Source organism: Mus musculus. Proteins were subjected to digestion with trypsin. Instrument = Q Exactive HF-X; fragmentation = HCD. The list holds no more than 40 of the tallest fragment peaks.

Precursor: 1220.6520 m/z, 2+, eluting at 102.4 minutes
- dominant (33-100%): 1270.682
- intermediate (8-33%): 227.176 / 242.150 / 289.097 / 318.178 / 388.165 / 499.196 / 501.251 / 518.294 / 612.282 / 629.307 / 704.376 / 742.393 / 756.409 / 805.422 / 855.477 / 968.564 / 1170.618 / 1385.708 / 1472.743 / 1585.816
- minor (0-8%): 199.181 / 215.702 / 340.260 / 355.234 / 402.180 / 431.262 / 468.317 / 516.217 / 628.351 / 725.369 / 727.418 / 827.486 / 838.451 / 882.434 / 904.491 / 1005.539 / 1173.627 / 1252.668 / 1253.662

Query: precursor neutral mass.
That works out to 2439.289 Da: (m/z − 1.00728) × 2.

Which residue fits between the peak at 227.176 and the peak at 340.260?
The spacing comes out at 113.084. That corresponds to leucine or isoleucine (L/I), residue mass 113.084.

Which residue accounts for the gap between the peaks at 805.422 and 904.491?
The gap comes to 99.069. The residue that fits is valine (V), residue mass 99.068.

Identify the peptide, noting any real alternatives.
LLLQC(cam)QVISDPPATVTWSLNGK
Assignment confidence: 99%

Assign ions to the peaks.
199.181 a2, 227.176 b2, 242.150 int(LQ), 289.097 int(QC(cam)), 318.178 y3, 340.260 b3, 355.234 int(LLQ), 388.165 int(C(cam)QV), 402.180 int(LQC(cam)), 431.262 y4, 468.317 b4, 501.251 int(C(cam)QVI), 518.294 y5, 628.351 b5, 704.376 y6, 756.409 b6, 805.422 y7, 827.486 a7, 838.451 b7-NH3, 855.477 b7, 904.491 y8, 968.564 b8, 1005.539 y9, 1170.618 b10, 1173.627 y11, 1252.668 y12-H2O, 1253.662 y12-NH3, 1270.682 y12, 1385.708 y13, 1472.743 y14, 1585.816 y15

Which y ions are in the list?
y3, y4, y5, y6, y7, y8, y9, y11, y12, y13, y14 and y15.

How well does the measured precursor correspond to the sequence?
Using the theoretical m/z of 1220.6489, one obtains an error of +2.6 ppm.

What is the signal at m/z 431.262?
m/z 431.262 represents y4, namely the last 4 residues (LNGK), charge 1+.

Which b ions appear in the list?
b2, b3, b4, b5, b6, b7, b8 and b10.